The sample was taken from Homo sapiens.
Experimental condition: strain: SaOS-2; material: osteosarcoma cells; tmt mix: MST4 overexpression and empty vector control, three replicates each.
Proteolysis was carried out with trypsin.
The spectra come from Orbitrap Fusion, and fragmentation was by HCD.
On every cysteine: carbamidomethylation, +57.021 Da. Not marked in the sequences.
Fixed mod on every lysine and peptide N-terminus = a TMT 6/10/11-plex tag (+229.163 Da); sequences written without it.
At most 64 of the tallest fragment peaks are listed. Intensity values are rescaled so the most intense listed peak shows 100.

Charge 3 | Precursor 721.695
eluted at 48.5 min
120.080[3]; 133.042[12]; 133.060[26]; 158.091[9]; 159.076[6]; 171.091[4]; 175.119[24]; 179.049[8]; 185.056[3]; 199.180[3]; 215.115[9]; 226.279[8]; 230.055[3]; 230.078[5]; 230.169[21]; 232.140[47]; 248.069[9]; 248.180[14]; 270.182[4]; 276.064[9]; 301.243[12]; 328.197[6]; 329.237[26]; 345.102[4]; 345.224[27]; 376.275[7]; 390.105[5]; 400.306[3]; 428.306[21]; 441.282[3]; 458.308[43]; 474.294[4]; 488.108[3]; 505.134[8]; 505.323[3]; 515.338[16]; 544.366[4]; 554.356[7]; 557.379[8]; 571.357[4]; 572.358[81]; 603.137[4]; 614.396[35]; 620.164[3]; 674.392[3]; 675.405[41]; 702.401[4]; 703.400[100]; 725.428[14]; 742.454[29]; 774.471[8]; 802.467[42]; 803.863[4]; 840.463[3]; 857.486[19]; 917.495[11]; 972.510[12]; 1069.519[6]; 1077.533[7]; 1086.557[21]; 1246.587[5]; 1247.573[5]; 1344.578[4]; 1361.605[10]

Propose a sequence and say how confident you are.
VVSGMVN(+0.98)CNDDQGVLLGR, probability 99%

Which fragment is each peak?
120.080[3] n/a; 133.042[12] immonium C(cam); 133.060[26] n/a; 158.091[9] y1-NH3; 159.076[6] n/a; 171.091[4] n/a; 175.119[24] y1; 179.049[8] n/a; 185.056[3] n/a; 199.180[3] n/a; 215.115[9] y2-NH3; 226.279[8] n/a; 230.055[3] n/a; 230.078[5] internal ND; 230.169[21] cleaved tag; 232.140[47] y2; 248.069[9] internal N(+0.98)C-CO; 248.180[14] n/a; 270.182[4] internal GVL; 276.064[9] internal N(+0.98)C; 301.243[12] a1; 328.197[6] y3-NH3; 329.237[26] b1; 345.102[4] internal NDD; 345.224[27] y3; 376.275[7] n/a; 390.105[5] internal N(+0.98)CN; 400.306[3] n/a; 428.306[21] b2; 441.282[3] y4-NH3; 458.308[43] y4; 474.294[4] n/a; 488.108[3] n/a; 505.134[8] internal N(+0.98)CND; 505.323[3] n/a; 515.338[16] b3; 544.366[4] a4; 554.356[7] n/a; 557.379[8] y5; 571.357[4] n/a; 572.358[81] b4; 603.137[4] n/a; 614.396[35] y6; 620.164[3] n/a; 674.392[3] n/a; 675.405[41] a5; 702.401[4] n/a; 703.400[100] b5; 725.428[14] y7-NH3; 742.454[29] y7; 774.471[8] a6; 802.467[42] b6; 803.863[4] n/a; 840.463[3] y8-NH3; 857.486[19] y8; 917.495[11] b7; 972.510[12] y9; 1069.519[6] y10-NH3; 1077.533[7] b8; 1086.557[21] y10; 1246.587[5] y11; 1247.573[5] n/a; 1344.578[4] y12-NH3; 1361.605[10] y12

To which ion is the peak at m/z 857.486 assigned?
m/z 857.486 is y8: the last 8 residues (DQGVLLGR), charge 1+.

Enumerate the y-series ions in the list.
y1, y2, y3, y4, y5, y6, y7, y8, y9, y10, y11 and y12.